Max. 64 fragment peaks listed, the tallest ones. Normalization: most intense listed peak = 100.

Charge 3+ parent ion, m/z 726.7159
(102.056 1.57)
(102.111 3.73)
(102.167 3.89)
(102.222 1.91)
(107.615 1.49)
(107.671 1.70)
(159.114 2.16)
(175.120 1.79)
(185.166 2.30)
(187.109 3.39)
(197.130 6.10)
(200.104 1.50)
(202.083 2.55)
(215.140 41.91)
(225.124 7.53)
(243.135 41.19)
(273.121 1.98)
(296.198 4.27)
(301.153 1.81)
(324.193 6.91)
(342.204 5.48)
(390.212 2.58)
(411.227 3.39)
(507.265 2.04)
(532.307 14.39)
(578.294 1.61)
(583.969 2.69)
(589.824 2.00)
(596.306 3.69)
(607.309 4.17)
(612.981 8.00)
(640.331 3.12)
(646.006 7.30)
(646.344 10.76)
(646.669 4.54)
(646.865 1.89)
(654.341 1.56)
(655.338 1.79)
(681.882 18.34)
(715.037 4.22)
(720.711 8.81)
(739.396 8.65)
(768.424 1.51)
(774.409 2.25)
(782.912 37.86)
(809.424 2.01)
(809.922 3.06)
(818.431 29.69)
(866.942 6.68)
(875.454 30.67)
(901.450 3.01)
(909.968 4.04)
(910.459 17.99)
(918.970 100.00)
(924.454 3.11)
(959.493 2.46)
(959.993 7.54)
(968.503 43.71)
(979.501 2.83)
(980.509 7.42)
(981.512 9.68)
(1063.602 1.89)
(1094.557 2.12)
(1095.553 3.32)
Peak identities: 175.120 y_1, 390.212 y_3, 1063.602 y_8, 532.307 y_8++, 589.824 y_9++, 681.882 y_11++, 739.396 y_12++, 782.912 y_13++, 818.431 y_14++, 875.454 y_15++, 918.970 y_16++, 612.981 y_16+++, 968.503 y_17++, 646.006 y_17+++, 243.135 b_2, 342.204 b_3, 809.424 y_14-H2O++, 809.922 y_14-NH3++, 866.942 y_15-NH3++, 909.968 y_16-H2O++, 910.459 y_16-NH3++, 959.493 y_17-H2O++, 959.993 y_17-NH3++, 225.124 b_2-H2O, 324.193 b_3-H2O, 411.227 b_4-H2O, 596.306 b_6-H2O, 102.056 a_1, 215.140 a_2, 720.711 prec-H2O+++, 159.114 internal-VS-CO, 187.109 internal-VS, 202.083 internal-SN, 273.121 internal-SNA, 301.153 internal-VSN, 646.344 y_17+++ isotope
Top hit: ELVSNASDALDKLRFEQSR
Confidence in the match: 99%
Formula: C92H152N28O33
Theoretical neutral mass: 2177.1077 Da
Mass error: +8.4 ppm
Matched intensity: 85%
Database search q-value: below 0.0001
From protein: Chaperone protein HtpG (htpG, A0A4P6HHB8)
Residues: 36-54
Stretches of unproven order: E1-L2, A9-L10, K12-E16, Q17-S18

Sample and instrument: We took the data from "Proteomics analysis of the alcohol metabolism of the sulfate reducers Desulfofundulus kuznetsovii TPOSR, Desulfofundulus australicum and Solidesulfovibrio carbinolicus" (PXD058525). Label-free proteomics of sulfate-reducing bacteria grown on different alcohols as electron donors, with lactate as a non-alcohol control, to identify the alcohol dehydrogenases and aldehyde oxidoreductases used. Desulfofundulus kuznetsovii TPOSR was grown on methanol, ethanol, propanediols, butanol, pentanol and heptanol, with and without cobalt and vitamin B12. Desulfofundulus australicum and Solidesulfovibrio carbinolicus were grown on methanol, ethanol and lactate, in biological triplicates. Conditions of this sample: material: cells; genotype: wild type; treatment: electron donor: ethanol; dose: 20 mM; medium: sulfate basal medium with cobalt and vitamin B12; time: mid-exponential phase. The sample was digested using trypsin. Acquired on Orbitrap Exploris 480 with HCD.